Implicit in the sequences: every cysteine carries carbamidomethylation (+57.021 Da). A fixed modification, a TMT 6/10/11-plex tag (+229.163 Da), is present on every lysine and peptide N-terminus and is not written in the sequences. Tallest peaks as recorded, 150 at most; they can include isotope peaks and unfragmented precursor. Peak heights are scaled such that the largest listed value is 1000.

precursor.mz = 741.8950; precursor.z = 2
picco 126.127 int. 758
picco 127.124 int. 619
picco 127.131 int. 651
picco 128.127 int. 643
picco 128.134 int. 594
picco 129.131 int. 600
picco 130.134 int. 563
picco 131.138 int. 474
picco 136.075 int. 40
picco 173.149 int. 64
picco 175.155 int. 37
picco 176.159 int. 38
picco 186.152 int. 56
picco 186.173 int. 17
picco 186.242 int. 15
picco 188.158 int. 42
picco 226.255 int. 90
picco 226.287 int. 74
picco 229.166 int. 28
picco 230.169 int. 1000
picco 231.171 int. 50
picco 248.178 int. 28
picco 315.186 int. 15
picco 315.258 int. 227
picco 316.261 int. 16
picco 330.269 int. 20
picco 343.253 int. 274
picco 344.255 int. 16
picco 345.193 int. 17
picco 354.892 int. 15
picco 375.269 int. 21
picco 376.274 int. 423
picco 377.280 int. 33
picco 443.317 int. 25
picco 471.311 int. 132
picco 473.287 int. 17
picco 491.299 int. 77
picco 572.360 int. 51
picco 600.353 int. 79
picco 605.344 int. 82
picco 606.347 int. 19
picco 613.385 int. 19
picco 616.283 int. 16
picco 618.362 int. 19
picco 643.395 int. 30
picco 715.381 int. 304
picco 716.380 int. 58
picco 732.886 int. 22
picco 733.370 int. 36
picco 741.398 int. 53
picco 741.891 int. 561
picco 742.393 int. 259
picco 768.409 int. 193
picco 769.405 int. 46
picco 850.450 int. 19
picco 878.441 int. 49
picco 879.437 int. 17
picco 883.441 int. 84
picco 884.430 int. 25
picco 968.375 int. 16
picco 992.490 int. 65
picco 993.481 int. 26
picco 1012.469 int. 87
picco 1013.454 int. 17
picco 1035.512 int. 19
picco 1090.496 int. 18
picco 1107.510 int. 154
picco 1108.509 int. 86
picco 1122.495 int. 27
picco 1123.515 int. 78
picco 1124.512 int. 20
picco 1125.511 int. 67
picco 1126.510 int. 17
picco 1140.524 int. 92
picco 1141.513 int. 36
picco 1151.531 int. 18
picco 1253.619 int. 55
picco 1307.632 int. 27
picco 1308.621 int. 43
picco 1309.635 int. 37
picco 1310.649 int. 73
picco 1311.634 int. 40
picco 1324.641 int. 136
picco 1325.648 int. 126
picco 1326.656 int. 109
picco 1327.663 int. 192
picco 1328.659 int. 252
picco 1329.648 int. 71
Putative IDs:
1. IQEDYNDK (0.99)
PTMs: only the fixed ones | Intensity explained: 82% | Backbone bonds with an ion: 7 of 7 | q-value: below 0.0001 | Taxon: Homo sapiens | Measured neutral mass: 1481.775 Da
Peak labels: [(230.169, "intact tag"), (126.127, "reporter"), (127.131, "reporter"), (128.127, "reporter"), (127.124, "reporter"), (129.131, "reporter"), (128.134, "reporter"), (130.134, "reporter"), (741.891, "parent(2+)"), (131.138, "reporter"), (376.274, "y1"), (715.381, "b4"), (343.253, "b1"), (742.393, "parent(2+) iso1"), (315.258, "a1"), (768.409, "y4"), (1107.510, "b7"), (471.311, "b2"), (1140.524, "y7"), (1012.469, "y6"), (1108.509, "b7 iso1"), (883.441, "y5"), (605.344, "y3"), (600.353, "b3"), (1123.515, "y7-NH3"), (491.299, "y2"), (992.490, "b6"), (716.380, "b4 iso1"), (572.360, "a3"), (231.171, "intact tag iso1"), (878.441, "b5"), (769.405, "y4 iso1"), (136.075, "Imm-Y"), (377.280, "y1 iso1"), (443.317, "a2"), (732.886, "parent-H2O(2+)"), (1124.512, "y7-NH3 iso1"), (850.450, "a5"), (606.347, "y3 iso1"), (1090.496, "b7-NH3"), (879.437, "b5 iso1"), (473.287, "y2-H2O"), (316.261, "a1 iso1"), (344.255, "b1 iso1")]

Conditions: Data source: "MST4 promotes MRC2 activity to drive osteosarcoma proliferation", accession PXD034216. Sample origin: Homo sapiens. The digesting enzyme was trypsin. Precursors were fragmented using HCD; instrument: Orbitrap Fusion.